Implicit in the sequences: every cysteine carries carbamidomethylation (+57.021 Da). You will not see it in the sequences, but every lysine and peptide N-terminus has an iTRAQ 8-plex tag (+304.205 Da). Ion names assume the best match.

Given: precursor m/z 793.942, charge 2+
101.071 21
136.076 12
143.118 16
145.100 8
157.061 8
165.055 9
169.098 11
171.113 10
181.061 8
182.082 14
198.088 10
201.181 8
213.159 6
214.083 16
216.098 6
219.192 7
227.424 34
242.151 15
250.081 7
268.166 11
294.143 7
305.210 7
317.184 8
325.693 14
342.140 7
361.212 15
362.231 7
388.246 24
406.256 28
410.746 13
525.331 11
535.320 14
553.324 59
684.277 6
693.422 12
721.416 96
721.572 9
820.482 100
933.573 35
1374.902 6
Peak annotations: 182.082 [y1] | 406.256 [b1] | 553.324 [b2] | 721.416 [b4] | 820.482 [b5] | 933.573 [b6] | 535.320 [b2-H2O] | 525.331 [a2] | 693.422 [a4] | 143.118 [internal-AV-CO] | 169.098 [internal-PA] | 171.113 [internal-AV] | 198.088 [internal-QS-H2O] | 213.159 [internal-VL] | 216.098 [internal-QS] | 242.151 [internal-LQ] | 268.166 [internal-PAV] | 101.071 [immonium Q] | 136.076 [immonium Y] | 305.210 [cleaved tag]
Interpretation: TFPAVLQSSGLY
Conf.: 0.99
PTMs: only the fixed ones
Formula: C67[13C]7H115N16[15N]O21
Matched intensity: 69%
Order not fixed by the main ion series: P3-A4, Q7-L11

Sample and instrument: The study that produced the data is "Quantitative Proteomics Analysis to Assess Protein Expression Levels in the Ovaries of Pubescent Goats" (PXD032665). Material from Capra hircus was analysed. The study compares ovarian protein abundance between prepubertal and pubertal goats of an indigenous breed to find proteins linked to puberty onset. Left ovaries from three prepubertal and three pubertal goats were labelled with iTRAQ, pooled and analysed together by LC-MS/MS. Sample conditions: strain: Anhui white goat; material: ovary; itraq mix: prepubertal and pubertal ovaries. The proteins were cleaved with trypsin. Mass spectrometer used: Q Exactive HF.